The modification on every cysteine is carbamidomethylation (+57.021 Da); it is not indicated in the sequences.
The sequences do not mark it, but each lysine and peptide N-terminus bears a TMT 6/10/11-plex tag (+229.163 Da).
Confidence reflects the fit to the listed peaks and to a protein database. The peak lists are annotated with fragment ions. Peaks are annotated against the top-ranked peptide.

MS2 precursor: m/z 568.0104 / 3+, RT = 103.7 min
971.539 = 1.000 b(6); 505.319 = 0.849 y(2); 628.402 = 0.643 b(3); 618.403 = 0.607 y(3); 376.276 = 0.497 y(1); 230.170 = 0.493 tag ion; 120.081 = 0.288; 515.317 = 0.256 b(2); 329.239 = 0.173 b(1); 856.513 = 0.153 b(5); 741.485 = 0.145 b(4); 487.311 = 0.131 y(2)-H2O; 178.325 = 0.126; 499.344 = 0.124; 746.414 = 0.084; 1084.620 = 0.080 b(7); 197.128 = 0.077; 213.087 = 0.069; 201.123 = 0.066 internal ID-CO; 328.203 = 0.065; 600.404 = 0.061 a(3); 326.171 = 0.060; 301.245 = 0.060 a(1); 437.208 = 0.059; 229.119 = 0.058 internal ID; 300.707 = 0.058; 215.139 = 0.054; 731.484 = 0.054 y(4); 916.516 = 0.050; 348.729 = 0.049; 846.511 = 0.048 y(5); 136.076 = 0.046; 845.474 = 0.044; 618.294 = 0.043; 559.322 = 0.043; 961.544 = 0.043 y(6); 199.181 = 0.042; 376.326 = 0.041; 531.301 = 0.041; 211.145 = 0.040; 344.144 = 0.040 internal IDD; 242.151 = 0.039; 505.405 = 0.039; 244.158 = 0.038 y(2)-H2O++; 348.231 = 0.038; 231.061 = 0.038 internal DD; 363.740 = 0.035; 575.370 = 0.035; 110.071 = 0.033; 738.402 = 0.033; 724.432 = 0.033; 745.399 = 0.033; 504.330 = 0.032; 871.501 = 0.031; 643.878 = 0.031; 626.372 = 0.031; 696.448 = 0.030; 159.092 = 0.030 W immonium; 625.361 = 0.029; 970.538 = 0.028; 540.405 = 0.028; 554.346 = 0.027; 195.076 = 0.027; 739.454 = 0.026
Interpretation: VWLIDDILEK
ID confidence: 99%
Alternative assignments: none
Modifications: only the fixed ones; Calculated monoisotopic mass: 1701.0119 Da; Precursor error: -1.5 ppm; Share of listed intensity explained: 72%; Backbone bonds with an ion: 9 of 9; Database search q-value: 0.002; From protein: Pseudouridylate synthase 1 homolog (PUS1, Q9Y606); Residues: 160-169; Organism: Homo sapiens; Observed mass: 1701.009 Da; Residues the ladder does not order: none

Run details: The analysed material came from Homo sapiens. Sample details: material: cultured cells. Digestion: trypsin. Which instrument and fragmentation? Orbitrap Fusion Lumos and HCD.